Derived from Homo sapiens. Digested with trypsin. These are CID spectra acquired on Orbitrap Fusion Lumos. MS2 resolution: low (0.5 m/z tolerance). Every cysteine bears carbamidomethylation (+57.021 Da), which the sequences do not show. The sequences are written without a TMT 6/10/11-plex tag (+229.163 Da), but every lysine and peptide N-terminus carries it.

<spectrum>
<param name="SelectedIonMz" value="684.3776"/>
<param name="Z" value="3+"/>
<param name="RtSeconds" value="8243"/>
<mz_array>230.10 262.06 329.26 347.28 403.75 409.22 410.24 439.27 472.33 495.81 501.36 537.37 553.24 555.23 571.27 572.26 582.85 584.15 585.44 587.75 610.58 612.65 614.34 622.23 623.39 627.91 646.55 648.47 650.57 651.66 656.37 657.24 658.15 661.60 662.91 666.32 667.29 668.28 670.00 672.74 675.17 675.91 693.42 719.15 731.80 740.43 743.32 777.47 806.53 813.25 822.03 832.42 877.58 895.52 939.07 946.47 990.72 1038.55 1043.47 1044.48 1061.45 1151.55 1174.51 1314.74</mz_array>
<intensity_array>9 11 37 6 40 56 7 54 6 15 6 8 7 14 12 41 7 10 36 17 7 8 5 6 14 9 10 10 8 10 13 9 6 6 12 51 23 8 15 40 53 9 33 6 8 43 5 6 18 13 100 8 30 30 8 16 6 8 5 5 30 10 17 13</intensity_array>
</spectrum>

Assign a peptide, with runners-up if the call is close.
VPPGLLALDNM[+15.9949]LYFSR (99%)

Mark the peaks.
y2 = 262.06 | b1 = 329.26 | b5 2+ = 347.28 | b6 2+ = 403.75 | y3 = 409.22 | y3 M+1 = 410.24 | b7 2+ = 439.27 | b8 2+ = 495.81 | b9 2+ = 553.24 | y4-NH3 = 555.23 | y4 = 572.26 | y9 2+ = 587.75 | b10 2+ = 610.58 | y10-H2O 2+ = 614.34 | y10 2+ = 623.39 | b11-H2O 2+ = 675.17 | b5 = 693.42 | b12 2+ = 740.43 | b6 = 806.53 | y14 2+ or b13-H2O 2+ = 813.25 | b13 2+ = 822.03 | y6 = 832.42 | b7 = 877.58 | b14 2+ = 895.52 | b15 2+ = 939.07 | y7 = 946.47 | b8 = 990.72 | y8-H2O = 1043.47 | y8 = 1061.45 | y9 = 1174.51

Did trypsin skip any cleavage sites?
No missed cleavages.

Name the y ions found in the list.
y2, y3, y4, y6, y7, y8, y9 and y10.